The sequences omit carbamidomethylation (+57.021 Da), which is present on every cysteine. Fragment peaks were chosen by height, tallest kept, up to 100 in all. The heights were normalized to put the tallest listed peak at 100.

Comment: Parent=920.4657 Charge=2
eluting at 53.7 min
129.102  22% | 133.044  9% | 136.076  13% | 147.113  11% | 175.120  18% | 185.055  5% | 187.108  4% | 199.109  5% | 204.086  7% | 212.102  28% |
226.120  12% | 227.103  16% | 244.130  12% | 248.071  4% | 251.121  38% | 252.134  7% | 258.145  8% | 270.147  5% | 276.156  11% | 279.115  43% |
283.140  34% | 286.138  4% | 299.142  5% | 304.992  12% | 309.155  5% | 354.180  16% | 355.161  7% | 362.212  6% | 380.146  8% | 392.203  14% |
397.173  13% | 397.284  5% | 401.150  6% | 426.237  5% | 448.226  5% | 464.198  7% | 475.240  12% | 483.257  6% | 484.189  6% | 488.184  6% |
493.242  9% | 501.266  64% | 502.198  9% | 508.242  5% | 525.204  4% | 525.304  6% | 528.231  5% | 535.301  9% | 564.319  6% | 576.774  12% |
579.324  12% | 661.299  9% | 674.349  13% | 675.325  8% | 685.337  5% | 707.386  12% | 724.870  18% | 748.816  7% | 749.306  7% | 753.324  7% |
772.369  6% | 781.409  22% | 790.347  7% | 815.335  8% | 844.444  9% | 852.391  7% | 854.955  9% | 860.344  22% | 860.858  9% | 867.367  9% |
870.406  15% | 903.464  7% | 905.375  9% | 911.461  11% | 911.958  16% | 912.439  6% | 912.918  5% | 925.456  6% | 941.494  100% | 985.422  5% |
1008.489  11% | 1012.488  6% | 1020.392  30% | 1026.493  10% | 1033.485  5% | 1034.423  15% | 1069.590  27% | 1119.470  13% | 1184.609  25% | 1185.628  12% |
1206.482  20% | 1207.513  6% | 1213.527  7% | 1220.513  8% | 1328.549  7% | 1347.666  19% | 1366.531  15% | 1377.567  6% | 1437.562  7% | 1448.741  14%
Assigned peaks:
ion	m/z
y7	941.494
b2	279.115
a2	251.121
y8	1069.590
y9	1184.609
y12^2	781.409
y10	1347.666
y1	175.120
y11^2	724.870
p-17^2	911.958
b3	392.203
y11	1448.741
Y immonium	136.076
y10^2	674.349
y4	579.324
y5	707.386
b4-18	475.240
p-18^2	911.461
b4	493.242
y6	844.444
y13^2	854.955
y8^2	535.301
int TYD	380.146
b6-18	753.324
int TYDK	508.242
Suggested sequence: MFLTYDKPHQYQLR (99%)
Modified residues: none
Chemical formula: C85H126N22O22S
Calculated mass: 1838.9138 Da
Precursor error: +1.7 ppm
Share of listed intensity explained: 39%
Precursor neutral mass: 1838.917 Da

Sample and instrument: Digestion: trypsin. Acquired on Q Exactive HF-X with HCD.